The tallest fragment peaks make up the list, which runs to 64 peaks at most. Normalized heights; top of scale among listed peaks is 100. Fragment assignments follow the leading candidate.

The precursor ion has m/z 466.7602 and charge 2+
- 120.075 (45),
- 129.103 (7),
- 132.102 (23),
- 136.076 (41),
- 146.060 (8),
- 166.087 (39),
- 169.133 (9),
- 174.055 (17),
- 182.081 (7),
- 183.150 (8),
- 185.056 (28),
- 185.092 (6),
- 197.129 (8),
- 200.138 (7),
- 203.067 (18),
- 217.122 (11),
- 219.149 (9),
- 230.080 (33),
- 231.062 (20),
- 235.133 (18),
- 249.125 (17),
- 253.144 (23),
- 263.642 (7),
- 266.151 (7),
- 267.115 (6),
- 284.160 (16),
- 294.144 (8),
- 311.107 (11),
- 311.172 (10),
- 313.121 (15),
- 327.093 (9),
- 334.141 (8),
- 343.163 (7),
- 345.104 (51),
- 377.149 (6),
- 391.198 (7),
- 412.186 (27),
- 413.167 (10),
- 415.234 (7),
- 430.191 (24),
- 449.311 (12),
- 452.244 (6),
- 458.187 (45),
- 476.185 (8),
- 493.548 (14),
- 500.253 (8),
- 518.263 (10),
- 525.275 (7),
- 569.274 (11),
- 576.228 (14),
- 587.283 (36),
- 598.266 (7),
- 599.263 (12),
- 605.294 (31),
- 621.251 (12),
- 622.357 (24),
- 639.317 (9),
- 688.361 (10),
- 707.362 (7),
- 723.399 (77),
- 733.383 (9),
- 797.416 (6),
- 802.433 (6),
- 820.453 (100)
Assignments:
132.10  y(1)
185.09  b(2)
284.16  b(3)
518.26  b(5)
605.29  b(6)
266.15  b(3)-H2O
500.25  b(5)-H2O
587.28  b(6)-H2O
Candidates, best first:
1) SPVSFSPVL | good
Theoretical neutral mass: 931.5015 Da
Cleavages seen: 5 of 8
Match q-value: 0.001
From protein: E3 ubiquitin-protein ligase MGRN1 (MGRN1, O60291)
Location: 337-345
Taxon: Homo sapiens
Order not fixed by the main ion series: S1-P2, S4-F5, P7-V8

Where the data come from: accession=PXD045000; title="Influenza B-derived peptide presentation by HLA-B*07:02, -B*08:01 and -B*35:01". Origin (species): Homo sapiens. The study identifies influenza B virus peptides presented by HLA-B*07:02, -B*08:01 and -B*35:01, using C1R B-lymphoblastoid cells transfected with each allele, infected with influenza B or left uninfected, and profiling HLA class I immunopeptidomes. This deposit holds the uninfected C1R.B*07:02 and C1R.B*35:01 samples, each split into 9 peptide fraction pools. Sample conditions: strain: C1R.B*35:01; material: B-lymphoblastoid cells; genotype: transfected with HLA-B*35:01; treatment: uninfected; extract: HLA class I peptides immunopurified with W6/32 antibody; fraction: pool 6. Undigested sample; no protease applied. The instrument in this experiment was Q Exactive.